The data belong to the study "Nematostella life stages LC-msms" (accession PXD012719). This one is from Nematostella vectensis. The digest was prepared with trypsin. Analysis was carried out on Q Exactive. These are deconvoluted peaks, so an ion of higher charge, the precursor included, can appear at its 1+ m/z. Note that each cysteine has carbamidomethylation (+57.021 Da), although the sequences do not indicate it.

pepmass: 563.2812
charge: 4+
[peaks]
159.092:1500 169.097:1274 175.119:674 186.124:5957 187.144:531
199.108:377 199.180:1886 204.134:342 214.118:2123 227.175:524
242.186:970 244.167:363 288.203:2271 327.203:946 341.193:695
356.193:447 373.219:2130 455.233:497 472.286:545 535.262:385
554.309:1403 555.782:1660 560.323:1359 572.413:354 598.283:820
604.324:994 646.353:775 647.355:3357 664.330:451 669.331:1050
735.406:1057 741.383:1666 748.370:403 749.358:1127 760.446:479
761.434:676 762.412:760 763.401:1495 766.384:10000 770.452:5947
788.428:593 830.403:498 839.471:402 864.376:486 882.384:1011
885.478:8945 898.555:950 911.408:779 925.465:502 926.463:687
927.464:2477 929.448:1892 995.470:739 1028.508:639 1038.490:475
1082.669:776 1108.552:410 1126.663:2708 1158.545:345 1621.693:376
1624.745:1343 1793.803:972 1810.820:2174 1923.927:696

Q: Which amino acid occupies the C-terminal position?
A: Lysine, written K.

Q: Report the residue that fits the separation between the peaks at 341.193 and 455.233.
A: A gap of 114.040 fits asparagine (N), residue mass 114.043.

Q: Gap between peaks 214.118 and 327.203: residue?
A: A difference of 113.085 is observed; it matches leucine or isoleucine (L/I), residue mass 113.084.

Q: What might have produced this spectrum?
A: NVIIWGNHSATQYPDVNHGK 99%

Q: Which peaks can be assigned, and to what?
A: 159.092: immonium W | 186.124: a2 | 204.134: y2 | 214.118: b2 | 327.203: b3 | 341.193: y3 | 455.233: y4 | 554.309: y5 | 669.331: y6 | 748.370: y7-H2O | 749.358: y7-NH3 | 766.384: y7 | 929.448: y8 | 1158.545: y10 | 1624.745: y15 | 1793.803: y16-NH3 | 1810.820: y16

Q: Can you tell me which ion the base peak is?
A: Assignment for m/z 766.384: y7, i.e. the last 7 residues (PDVNHGK), charge 1+.

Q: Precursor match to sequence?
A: The calculated m/z comes out at 563.2817, for an error of -0.9 ppm.

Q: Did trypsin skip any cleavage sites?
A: The peptide contains none.

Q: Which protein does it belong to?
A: Malate dehydrogenase, cytoplasmic (NEMVEDRAFT_v1g185681, A7S4V3), residues 180 to 199.